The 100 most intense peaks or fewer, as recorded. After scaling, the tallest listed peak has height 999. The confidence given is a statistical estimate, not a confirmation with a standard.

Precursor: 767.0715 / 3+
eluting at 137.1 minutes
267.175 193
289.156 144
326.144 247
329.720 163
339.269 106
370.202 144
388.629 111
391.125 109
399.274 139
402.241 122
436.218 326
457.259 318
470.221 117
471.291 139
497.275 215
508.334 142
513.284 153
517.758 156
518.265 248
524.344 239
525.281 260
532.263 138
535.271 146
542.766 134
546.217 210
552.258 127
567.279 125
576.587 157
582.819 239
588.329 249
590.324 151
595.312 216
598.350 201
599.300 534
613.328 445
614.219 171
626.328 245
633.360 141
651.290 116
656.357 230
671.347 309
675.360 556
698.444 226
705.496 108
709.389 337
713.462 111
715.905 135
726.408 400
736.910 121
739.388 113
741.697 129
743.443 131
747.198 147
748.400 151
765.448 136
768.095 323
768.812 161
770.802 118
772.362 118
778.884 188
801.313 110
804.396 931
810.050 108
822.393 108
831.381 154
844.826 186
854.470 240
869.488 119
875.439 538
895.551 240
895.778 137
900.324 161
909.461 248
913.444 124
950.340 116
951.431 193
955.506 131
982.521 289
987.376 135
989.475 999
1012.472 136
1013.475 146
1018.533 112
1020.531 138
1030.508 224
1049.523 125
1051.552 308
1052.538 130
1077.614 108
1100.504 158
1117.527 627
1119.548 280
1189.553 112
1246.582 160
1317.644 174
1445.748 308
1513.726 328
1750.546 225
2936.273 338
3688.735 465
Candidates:
* QAALSAALQQSLQNAESWINR - 90%
Mods: none | Molecular formula: C98H159N31O33 | Monoisotopic mass: 2298.1717 Da | Mass error: +9.1 ppm | Matched intensity: 33% | Order not shown by the fragments: Q1-A7, S11-L12, N20-R21
Matched peaks: [(289.156, "y2"), (402.241, "y3"), (588.329, "y4"), (595.312, "b7-H2O"), (613.328, "b7"), (675.360, "y5"), (709.389, "b8-NH3"), (726.408, "b8"), (778.884, "y13-NH3 2+"), (804.396, "y6"), (854.470, "b9"), (875.439, "y7"), (982.521, "b10"), (989.475, "y8"), (1051.552, "b11-H2O"), (1052.538, "b11-NH3"), (1100.504, "y9-NH3"), (1117.527, "y9"), (1317.644, "y11")]

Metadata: The sample under study is from Homo sapiens. The study examines protein persulfidation and total proteome changes in esophageal epithelium across healthy squamous, reflux-exposed (GERD) and metaplastic (Barrett's esophagus) tissue from patients. Experimental models altering hydrogen sulfide levels are also used. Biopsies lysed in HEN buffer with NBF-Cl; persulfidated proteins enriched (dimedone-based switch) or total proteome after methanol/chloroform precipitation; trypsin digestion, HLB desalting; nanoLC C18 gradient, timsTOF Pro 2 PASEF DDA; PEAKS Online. The sample: material: esophageal biopsy. The proteins underwent trypsin digestion. MS instrument: timsTOF Pro 2.